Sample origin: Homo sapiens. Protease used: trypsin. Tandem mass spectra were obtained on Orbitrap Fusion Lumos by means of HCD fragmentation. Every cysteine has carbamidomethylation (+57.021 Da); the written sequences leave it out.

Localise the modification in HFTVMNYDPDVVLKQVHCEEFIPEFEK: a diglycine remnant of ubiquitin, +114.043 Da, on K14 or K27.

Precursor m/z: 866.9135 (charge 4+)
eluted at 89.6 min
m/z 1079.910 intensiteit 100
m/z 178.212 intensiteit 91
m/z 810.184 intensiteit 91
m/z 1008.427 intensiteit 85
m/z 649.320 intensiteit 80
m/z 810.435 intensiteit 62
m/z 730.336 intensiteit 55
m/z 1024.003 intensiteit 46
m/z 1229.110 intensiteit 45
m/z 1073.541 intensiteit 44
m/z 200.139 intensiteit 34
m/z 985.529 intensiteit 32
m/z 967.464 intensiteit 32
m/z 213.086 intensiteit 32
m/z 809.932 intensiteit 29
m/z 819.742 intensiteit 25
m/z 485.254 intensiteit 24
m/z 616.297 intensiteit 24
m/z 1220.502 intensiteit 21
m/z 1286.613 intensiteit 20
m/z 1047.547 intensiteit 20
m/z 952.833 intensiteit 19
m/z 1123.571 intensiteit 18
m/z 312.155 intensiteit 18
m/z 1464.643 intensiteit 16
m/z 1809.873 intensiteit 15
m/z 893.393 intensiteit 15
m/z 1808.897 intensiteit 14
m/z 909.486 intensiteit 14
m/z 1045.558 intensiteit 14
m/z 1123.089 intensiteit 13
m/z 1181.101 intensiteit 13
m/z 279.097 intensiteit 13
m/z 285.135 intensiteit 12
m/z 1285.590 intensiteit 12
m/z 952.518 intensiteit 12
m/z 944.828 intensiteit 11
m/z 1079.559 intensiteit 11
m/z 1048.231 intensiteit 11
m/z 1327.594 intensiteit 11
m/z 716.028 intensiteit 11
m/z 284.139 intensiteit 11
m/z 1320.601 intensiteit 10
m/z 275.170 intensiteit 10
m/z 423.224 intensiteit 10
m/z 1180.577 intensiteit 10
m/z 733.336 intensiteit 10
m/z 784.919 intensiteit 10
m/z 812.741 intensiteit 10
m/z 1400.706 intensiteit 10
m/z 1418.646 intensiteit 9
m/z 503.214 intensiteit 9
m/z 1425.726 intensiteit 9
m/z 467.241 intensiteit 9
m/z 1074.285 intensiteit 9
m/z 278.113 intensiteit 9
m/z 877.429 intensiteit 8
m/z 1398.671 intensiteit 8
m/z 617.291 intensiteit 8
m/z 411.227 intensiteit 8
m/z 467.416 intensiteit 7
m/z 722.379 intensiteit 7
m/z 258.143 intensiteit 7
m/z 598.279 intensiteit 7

It is K14, and not K27, that fits y5 at 649.320, y7 at 909.486 and y11 at 1464.643. K14 is the site: HFTVMNYDPDVVLK[GG]QVHCEEFIPEFEK.

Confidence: 99%
Annotated peaks: internal DP = 213.086; y2-18 = 258.143; internal NY = 278.113; internal YD = 279.097; b2 = 285.135; internal PDV = 312.155; internal PDVV = 411.227; y3 = 423.224; b4-18 = 467.241; b4 = 485.254; internal PEFE = 503.214; b5-18 = 598.279; b5 = 616.297; y5 = 649.320; y16^3+ = 716.028; b6 = 730.336; y19^3+ = 819.742; b7 = 893.393; y7 = 909.486; y14^2+ = 967.464; b8 = 1008.427; y15^2+ = 1024.003; y16^2+ = 1073.541; y17^2+ = 1123.089; y18^2+ = 1180.577; b10 = 1220.502; y19^2+ = 1229.110; y20^2+ = 1286.613; y10 = 1327.594; b12 = 1418.646; y11 = 1464.643